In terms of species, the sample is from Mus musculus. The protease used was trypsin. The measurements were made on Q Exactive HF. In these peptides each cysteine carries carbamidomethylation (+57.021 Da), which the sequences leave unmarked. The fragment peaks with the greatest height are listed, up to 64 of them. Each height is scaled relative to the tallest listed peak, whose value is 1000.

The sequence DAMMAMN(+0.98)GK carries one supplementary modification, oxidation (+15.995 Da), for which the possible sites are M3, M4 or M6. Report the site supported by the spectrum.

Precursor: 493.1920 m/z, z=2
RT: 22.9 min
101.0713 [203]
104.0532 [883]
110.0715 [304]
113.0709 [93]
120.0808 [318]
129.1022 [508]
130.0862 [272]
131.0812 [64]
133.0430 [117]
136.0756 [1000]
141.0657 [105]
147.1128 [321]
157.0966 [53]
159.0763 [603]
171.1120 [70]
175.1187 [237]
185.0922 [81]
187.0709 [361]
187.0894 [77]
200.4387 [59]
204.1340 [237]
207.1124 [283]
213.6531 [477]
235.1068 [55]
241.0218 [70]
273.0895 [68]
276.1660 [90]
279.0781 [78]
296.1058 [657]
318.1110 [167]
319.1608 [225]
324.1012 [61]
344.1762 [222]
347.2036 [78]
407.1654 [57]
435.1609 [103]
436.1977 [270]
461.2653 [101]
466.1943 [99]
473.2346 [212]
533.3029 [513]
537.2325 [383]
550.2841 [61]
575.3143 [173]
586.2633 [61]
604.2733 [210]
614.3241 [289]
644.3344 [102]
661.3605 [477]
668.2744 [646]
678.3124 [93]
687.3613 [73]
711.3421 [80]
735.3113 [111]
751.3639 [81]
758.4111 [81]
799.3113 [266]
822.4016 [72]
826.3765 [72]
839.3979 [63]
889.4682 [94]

Modification site M6, peptide DAMMAM(+15.99)N(+0.98)GK. For y4 at 466.1943 and y5 at 537.2325, M6 gives a match and placement on M4 gives none. A modification at M6 accounts for b3 at 318.1110, y5 at 537.2325 and y6 at 668.2744, whereas one at M3 does not.

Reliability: 0.99
Interpreted peaks: 104.0532 is immonium M, 668.2744 is y6, 159.0763 is a2, 129.1022 is y1-H2O, 537.2325 is y5, 187.0709 is b2, 147.1128 is y1, 130.0862 is y1-NH3, 799.3113 is y7, 204.1340 is y2, 319.1608 is y3, 473.2346 is y5-CH4SO, 604.2733 is y6-CH4SO, 318.1110 is b3, 735.3113 is y7-CH4SO, 466.1943 is y4